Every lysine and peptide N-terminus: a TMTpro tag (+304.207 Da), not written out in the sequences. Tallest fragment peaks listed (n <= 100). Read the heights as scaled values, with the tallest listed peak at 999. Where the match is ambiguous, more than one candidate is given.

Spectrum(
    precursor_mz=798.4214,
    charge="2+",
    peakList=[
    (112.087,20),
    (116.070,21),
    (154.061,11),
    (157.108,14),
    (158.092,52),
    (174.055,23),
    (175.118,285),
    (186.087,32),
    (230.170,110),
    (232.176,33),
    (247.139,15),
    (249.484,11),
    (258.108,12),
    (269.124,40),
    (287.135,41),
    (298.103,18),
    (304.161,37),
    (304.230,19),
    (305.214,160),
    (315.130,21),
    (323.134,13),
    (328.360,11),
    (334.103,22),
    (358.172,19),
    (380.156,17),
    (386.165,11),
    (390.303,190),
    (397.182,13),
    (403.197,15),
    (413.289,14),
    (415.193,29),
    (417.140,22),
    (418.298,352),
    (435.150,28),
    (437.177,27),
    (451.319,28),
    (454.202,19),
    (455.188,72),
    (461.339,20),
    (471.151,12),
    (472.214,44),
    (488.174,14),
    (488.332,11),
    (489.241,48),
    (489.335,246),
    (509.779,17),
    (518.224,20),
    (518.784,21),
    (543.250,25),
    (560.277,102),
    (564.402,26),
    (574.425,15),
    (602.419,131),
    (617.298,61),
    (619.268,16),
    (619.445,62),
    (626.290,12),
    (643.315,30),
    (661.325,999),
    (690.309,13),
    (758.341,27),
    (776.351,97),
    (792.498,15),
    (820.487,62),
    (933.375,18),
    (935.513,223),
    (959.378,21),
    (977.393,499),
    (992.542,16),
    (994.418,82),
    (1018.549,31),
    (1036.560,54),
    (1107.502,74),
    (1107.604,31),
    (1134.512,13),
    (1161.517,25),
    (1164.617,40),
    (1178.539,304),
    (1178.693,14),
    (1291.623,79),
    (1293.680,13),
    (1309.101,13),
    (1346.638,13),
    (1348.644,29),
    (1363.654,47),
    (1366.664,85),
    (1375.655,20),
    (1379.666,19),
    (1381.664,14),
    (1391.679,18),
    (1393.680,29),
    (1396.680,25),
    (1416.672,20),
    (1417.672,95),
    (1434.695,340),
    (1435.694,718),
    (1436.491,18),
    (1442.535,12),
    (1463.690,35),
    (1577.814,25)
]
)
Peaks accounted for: y6 (661.325), y8-NH3 (977.393), b1 (418.298), y10 (1178.539), y1 (175.118), b2 (489.335), b5 (935.513), a1 (390.303), tag ion (305.214), b3 (602.419), y5 (560.277), y7 (776.351), y8 (994.418), y9 (1107.502), b4 (820.487), b6 (1036.560), y1-NH3 (158.092), y4 (489.241), y4-NH3 (472.214), y2-NH3 (287.135), b8 (1164.617), y2 (304.161), int. GQ (186.087), b6-H2O (1018.549), b7 (1107.604), y6-H2O (643.315), y3-NH3 (415.193), int. W[Dioxidation]DT (435.150), y7-H2O (758.341), y10-NH3 (1161.517), y5-NH3 (543.250), int. W[Dioxidation]D (334.103), int. W[Dioxidation]DT-H2O (417.140), int. GQE (315.130), int. AIW[Dioxidation]D (518.224), imm(R-NH3) (112.087), a2 (461.339), int. TAGQ (358.172), int. AIW[Dioxidation] (403.197), a3 (574.425), y1-H2O (157.108), int. QE (258.108), int. AGQE (386.165)
Peptide matches:
1) LAIW[Dioxidation]DTAGQER - probable
Elemental formula: C63[13C]7H111N17[15N]2O23 | Error: +0.4 ppm | Intensity explained: 64% | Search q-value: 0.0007 | Measured neutral mass: 1594.828 Da | Order not fixed by the main ion series: none

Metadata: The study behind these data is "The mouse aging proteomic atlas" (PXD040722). The sample material stems from Mus musculus. The sample: strain: C57BL/6J; genotype: wild type; mixed in run: ages 6, 15, 24 and 30 months. Protease for the digest: trypsin. The data come from Orbitrap Fusion Lumos.